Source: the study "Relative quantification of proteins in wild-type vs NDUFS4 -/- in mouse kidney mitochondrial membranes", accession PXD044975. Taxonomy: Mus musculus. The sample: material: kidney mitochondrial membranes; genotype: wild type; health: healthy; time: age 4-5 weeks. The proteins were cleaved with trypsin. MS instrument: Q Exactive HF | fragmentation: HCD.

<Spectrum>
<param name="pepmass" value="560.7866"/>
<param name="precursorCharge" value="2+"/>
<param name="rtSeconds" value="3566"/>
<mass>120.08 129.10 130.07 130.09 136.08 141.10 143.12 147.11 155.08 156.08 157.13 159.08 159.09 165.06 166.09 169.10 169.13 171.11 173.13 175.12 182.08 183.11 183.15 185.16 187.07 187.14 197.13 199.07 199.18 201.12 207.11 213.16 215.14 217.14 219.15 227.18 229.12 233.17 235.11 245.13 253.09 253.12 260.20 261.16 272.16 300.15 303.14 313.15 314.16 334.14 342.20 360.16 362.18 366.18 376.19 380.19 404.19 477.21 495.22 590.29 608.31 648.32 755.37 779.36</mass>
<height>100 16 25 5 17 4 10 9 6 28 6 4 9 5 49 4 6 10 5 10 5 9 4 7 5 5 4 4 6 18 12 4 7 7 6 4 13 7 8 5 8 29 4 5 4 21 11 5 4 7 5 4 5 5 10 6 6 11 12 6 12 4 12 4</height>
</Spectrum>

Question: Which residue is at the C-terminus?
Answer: That is phenylalanine (F).

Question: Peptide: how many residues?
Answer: The peptide has 9 residues.

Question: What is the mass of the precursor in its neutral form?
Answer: The value is 1119.559 Da, the product of (m/z − 1.00728) and 2.

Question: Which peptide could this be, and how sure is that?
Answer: EIHDLFLSF
Assignment confidence: 0.99
Runners-up: none found

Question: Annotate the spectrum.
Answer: 120.08 immonium F, 166.09 y1, 215.14 a2, 235.11 y2-H2O, 253.12 y2, 362.18 b3-H2O, 366.18 internal IHD, 376.19 internal DLF, 380.19 b3, 477.21 b4-H2O, 495.22 b4, 590.29 b5-H2O, 608.31 b5, 755.37 b6

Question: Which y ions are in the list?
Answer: y1 and y2.